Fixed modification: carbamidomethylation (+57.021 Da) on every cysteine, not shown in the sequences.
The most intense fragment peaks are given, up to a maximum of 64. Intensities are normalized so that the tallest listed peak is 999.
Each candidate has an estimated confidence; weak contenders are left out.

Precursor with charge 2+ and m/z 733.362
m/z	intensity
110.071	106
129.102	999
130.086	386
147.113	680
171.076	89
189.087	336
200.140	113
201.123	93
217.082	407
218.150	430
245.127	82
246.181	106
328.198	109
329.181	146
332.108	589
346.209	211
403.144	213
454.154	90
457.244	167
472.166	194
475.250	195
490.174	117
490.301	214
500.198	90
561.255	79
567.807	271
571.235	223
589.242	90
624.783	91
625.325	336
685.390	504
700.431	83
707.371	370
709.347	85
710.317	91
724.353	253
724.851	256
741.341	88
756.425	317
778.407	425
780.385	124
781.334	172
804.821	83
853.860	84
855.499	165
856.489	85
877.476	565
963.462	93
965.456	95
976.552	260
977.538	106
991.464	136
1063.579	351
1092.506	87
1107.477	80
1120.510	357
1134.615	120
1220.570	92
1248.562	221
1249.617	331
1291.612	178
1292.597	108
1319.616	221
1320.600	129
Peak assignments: none
Best hit: unassigned
Precursor neutral mass: 1464.709 Da

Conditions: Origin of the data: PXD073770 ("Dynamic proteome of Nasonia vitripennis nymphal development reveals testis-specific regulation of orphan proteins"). The biological material was derived from Nasonia vitripennis. Digestion: trypsin. MS instrument: Q Exactive HF.